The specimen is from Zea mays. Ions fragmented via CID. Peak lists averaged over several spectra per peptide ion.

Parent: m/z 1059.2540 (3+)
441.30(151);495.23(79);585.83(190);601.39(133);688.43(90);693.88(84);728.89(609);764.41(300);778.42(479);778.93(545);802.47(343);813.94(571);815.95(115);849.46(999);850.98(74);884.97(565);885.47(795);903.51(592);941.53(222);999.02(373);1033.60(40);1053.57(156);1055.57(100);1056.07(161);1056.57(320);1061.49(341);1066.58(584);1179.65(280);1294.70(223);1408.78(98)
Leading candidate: IILTGEHAVVHGSAAVAAAIDLYTNSSLLLR
Probability: 99%
Competing matches: none
Mods: none; Monoisotopic mass: 3174.7401 Da; Cleavages seen: 16 of 30; Order not shown by the fragments: I1-T4, G5-H7, A8-V10, G12-A15, S27-R31
Peaks accounted for: 441.30 = b(4); 585.83 = b(11)^2; 601.39 = y(5); 688.43 = y(6); 728.89 = b(15)^2; 764.41 = b(7); 778.42 = b(16)^2; 778.93 = b(16)^2+i; 802.47 = y(7); 813.94 = b(17)^2; 849.46 = b(18)^2; 884.97 = b(19)^2; 885.47 = b(19)^2+i; 903.51 = y(8); 941.53 = b(20)^2; 999.02 = b(21)^2; 1033.60 = b(10); 1053.57 = precursor-NH3^3; 1055.57 = b(22)^2; 1056.07 = b(22)^2+i; 1056.57 = b(22)^2+2i; 1066.58 = y(9); 1179.65 = y(10); 1294.70 = y(11)